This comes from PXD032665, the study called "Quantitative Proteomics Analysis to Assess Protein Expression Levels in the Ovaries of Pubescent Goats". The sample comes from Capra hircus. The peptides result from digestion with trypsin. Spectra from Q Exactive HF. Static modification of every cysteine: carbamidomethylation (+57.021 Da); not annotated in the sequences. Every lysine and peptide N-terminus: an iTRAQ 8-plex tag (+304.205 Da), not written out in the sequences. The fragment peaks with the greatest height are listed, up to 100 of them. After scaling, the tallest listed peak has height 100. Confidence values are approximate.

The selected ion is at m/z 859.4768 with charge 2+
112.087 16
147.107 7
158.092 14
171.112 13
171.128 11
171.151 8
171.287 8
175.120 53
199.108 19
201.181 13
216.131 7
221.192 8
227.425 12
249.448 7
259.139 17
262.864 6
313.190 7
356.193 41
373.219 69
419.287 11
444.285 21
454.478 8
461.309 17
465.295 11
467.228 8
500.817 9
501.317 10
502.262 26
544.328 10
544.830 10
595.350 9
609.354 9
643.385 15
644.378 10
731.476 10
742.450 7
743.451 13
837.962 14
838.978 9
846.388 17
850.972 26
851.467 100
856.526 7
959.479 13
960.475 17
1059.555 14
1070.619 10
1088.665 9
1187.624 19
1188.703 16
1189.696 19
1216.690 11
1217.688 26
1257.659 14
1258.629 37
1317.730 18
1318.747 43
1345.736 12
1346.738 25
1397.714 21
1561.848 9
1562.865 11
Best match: RAQVLGASEEPTR
How sure: almost certain
PTMs: only the fixed ones
Molecular formula: C65[13C]7H124N23[15N]O24
Calculated mass: 1716.9426 Da
Precursor mass error: -2.0 ppm
Precursor neutral mass: 1716.939 Da
Stretches of unproven order: A2-V4, P11-T12
What each peak is: {"imm. R-NH3": 112.087, "y1-NH3": 158.092, "y1": 175.120, "y2-NH3": 259.139, "y3-NH3": 356.193, "y3": 373.219, "b1": 461.309, "b6²⁺": 465.295, "b7²⁺": 500.817, "b7²⁺ M+1": 501.317, "y4": 502.262, "b8²⁺": 544.328, "b8²⁺ M+1": 544.830, "b3-NH3": 643.385, "b4-NH3": 742.450, "y8": 846.388, "prec-NH3²⁺": 850.972, "y9": 959.479, "b8-NH3": 1070.619, "a9": 1188.703, "a9 M+1": 1189.696, "b9": 1216.690, "y12": 1257.659, "b10": 1345.736}